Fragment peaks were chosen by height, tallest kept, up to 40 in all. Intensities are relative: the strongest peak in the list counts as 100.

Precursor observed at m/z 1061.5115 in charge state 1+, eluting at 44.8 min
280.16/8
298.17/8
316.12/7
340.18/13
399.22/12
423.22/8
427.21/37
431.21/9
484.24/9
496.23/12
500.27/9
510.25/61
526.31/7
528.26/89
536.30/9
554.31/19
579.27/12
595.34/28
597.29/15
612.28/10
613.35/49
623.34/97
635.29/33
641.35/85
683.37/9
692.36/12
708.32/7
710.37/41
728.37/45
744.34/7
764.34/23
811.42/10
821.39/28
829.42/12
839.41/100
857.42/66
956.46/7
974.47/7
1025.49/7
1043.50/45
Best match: SPIETLSEW
Estimated probability: 0.99
Not ruled out: none found
Mods: none; Chemical formula: C48H72N10O17; Mass error: -3.3 ppm; Intensity explained: 82%; From protein: Protein Wiz (WIZ, O95785); Residues: 1433-1441; Protein's organism: Homo sapiens; Neutral mass: 1060.504 Da; Residues the ladder does not order: P2-I3
Fragment ions: {"635.29": "y5", "764.34": "y6", "974.47": "y8", "298.17": "b3", "427.21": "b4", "528.26": "b5", "641.35": "b6", "728.37": "b7", "857.42": "b8", "316.12": "y2-H2O", "956.46": "y8-H2O", "510.25": "b5-H2O", "623.34": "b6-H2O", "710.37": "b7-H2O", "839.41": "b8-H2O", "399.22": "a4", "500.27": "a5", "613.35": "a6", "829.42": "a8", "1043.50": "p-H2O", "340.18": "internal-PIE", "431.21": "internal-ETLS", "554.31": "internal-PIETL"}

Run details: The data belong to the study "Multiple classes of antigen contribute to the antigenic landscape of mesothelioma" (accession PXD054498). The sample originates from Homo sapiens. Sample conditions: material: pleural effusion cells; clinical group: epithelioid malignant pleural mesothelioma; extract: HLA class I peptides (W6/32 immunoprecipitation). Proteolytic digestion was not part of the sample preparation. The mass spectrometer used for acquisition was Bruker Daltonics timsTOF series.